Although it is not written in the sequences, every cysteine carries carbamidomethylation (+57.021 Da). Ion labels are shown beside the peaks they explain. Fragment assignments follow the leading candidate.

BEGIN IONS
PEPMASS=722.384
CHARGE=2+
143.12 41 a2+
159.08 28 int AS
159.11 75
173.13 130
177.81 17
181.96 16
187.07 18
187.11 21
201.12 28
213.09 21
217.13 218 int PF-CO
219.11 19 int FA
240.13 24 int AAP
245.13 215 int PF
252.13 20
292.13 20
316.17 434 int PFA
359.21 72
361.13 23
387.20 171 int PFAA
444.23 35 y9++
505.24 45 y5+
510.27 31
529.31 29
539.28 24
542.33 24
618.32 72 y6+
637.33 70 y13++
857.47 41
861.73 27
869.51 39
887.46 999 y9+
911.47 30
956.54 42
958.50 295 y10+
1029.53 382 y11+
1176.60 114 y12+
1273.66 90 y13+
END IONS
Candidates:
1. GIPFAAPTALASRDG (confidence 99%)
Modifications: none
Chemical formula: C64H102N18O20
Backbone bonds with an ion: 7 of 14
Taxon: Mus musculus
Observed mass: 1442.753 Da
Order taken from the database: G1-I2, P7-A9, A11-G15

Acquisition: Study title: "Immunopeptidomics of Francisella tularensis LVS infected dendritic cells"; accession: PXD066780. No enzymatic digestion preceded the measurement of these peptides. What were the spectra measured on? Q Exactive.